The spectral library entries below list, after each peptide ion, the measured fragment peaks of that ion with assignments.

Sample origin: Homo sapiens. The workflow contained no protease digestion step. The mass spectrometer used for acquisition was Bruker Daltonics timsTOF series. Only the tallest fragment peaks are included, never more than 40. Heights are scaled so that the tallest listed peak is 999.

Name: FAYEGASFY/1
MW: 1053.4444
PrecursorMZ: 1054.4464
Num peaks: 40
350.127 460 internal-YEG
382.172 510 b3
387.168 593
435.198 405
448.205 613
456.175 298
464.208 326
474.195 364
475.197 900
492.207 999
496.265 485
511.219 598 b4
523.211 396
528.286 353
540.242 356 a5
556.274 369
564.234 306
568.238 414 b5
579.239 399
594.252 692
598.253 425
611.278 741 a6
620.235 641
627.274 390
637.252 592
639.264 508 b6
655.264 626 y6-H2O
663.196 387
673.278 442 y6
681.287 748
692.384 455
708.292 793 b7-H2O
726.299 590 b7
785.330 478
827.369 453
836.337 552 y7
855.366 569 b8-H2O
873.366 535 b8
905.321 313
1036.438 408 precursor-H2O
Confidence in the match: confident

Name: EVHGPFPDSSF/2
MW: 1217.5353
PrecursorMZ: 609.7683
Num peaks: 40
253.117 17 y2
322.140 17 y3-H2O
366.174 15 b3
405.187 20 b4-H2O
423.192 22 b4
439.202 21 internal-HGPF
474.709 15 b9-H2O^2
513.252 20
516.211 25
534.212 15 y5-H2O
552.226 119 y5
591.784 17
621.310 25
639.318 45 a6
649.299 73 b6-H2O
651.288 17
661.400 20
667.315 226 b6
764.364 15 b7
769.388 31
797.406 42
826.356 16
861.389 30 b8-H2O
879.393 125 b8
889.491 15
933.486 15
948.415 58 b9-H2O
966.428 92 b9
971.407 16
983.490 21
1017.440 30
1035.453 73 b10-H2O
1053.455 91 b10
1089.586 22
1105.543 62
1200.541 51
1202.599 57
1217.514 24
1218.630 999
1629.864 15
Confidence in the match: confident

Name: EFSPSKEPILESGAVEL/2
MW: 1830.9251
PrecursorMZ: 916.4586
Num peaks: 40
575.300 174 y6
629.824 107
683.325 113
704.332 177 y7
711.259 123
727.864 121 b14-H2O^2
735.397 144
764.234 125
773.303 130
805.372 206 b7
817.419 152 y8
861.388 177
950.298 128
1015.504 202 b9
1021.566 110
1079.372 131
1093.516 156
1097.371 250
1110.564 112 b10-H2O
1114.421 108
1128.587 204 b10
1186.436 106
1212.570 216
1257.634 105 b11
1344.661 174 b12
1383.659 305 b13-H2O
1401.673 344 b13
1403.492 155
1421.536 104
1444.718 238 a14
1468.782 170 y14
1472.722 999 b14
1543.813 160
1555.748 171
1571.789 499 b15
1700.824 478 b16
1814.880 148
1829.915 258
1831.914 511 precursor
2242.871 171
Confidence in the match: confident

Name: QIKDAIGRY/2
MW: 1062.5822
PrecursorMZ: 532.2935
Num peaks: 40
395.198 91 y3
416.256 32
441.756 51 b8^2
442.250 72
468.242 107 b4-NH3
494.194 31
508.283 123 y4
514.222 38
539.275 40 b5-NH3
579.318 316 y5
624.364 39
641.268 42
652.366 33 b6-NH3
659.382 65
671.344 66
677.323 31 y6-NH3
694.346 576 y6
721.338 57
742.405 31
750.319 49
770.405 46
805.412 59 y7-NH3
822.439 774 y7
827.434 80
832.425 29
834.428 50
846.384 26
865.448 49
897.381 27
899.454 28
905.454 37
926.506 28
933.419 26
933.487 53
935.520 68 y8
1028.544 46
1045.564 999
1061.562 104
1063.576 318 precursor
1065.561 75
Confidence in the match: confident

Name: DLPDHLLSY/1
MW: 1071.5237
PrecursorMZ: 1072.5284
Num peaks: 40
350.139 53 internal-PDH
353.230 52
387.080 387
389.070 113
403.105 46
445.192 54
460.176 53
477.108 54
507.247 71
527.186 65
550.262 79 a5
557.112 69
576.301 76
578.252 209 b5
594.253 56
632.339 161 y5
634.197 46
645.337 56
663.346 83 a6
667.306 50
668.250 50
676.188 91
691.332 934 b6
744.361 49
776.425 95 a7
804.424 999 b7
824.120 47
844.192 46
844.416 598 y7
891.459 544 b8
957.506 181 y8
973.203 49
1008.439 46
1036.440 49
1037.497 94
1055.506 89 precursor-NH3
1056.473 189
1074.399 67
1074.531 92
1081.444 60
Confidence in the match: confident

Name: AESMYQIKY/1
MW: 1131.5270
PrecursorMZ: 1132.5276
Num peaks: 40
292.125 67 internal-YQ
405.212 52 internal-YQI
419.156 124 b4
423.167 80 internal-MYQ
492.191 123
510.199 78 internal-SMYQ
516.276 99
536.233 76
547.215 83
551.313 266 y4
554.224 212 a5
564.210 110 b5-H2O
581.235 78
582.218 377 b5
599.243 119
623.281 93
625.268 64
634.272 51
643.293 102
647.272 68
665.254 79
676.309 75
682.275 89 a6
692.273 321 b6-H2O
693.255 110 b6-NH3
694.314 142
710.277 986 b6
714.378 317 y5
778.342 99
795.360 132 a7
805.352 244 b7-H2O
806.337 74 b7-NH3
823.357 999 b7
932.454 227 y7
951.459 149 b8
969.464 80
1098.488 111
1114.523 95 precursor-H2O
1115.512 494 precursor-NH3
1136.522 108
Confidence in the match: confident